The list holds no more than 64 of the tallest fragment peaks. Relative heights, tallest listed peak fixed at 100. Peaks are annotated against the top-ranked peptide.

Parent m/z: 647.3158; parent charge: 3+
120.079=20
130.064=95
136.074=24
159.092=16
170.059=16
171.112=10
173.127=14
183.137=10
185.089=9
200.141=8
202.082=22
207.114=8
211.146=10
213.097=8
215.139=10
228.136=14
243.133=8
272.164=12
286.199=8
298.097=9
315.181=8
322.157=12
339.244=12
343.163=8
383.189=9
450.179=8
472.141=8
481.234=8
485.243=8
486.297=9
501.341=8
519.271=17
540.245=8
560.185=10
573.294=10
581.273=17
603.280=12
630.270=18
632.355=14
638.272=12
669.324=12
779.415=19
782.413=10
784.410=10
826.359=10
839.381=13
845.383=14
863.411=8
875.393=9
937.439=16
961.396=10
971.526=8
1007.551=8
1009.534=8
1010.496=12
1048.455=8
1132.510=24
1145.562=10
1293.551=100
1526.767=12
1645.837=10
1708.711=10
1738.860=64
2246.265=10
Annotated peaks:
| m/z | ion |
|---|---|
| 120.079 | immonium F |
| 202.082 | b2 |
| 519.271 | y4 |
| 581.273 | b11++ |
| 632.355 | y5 |
| 779.415 | y6 |
| 839.381 | b15-NH3++ |
| 1007.551 | y8 |
| 1526.767 | y13 |
| 1738.860 | y15 |
Matches:
1. SNPDGPLDHDLFLLC[Carbamidomethyl]AR (fairly confident, 90%)
Modifications: carbamidomethylation on C15
Monoisotopic mass: 1938.9258 Da
Precursor error: -0.1 ppm
Explained intensity: 21%
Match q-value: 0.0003
Neutral mass: 1938.926 Da
Order not fixed by the main ion series: S1-N2, P3-D4, G5-H9, D10-L11, L14-R17

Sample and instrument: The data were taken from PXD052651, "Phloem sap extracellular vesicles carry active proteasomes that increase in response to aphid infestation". Organism(s): Cucumis melo var. momordica. Sample details: material: phloem sap extracellular vesicles. Proteins were cut into peptides with trypsin. These spectra were measured on TripleTOF 5600.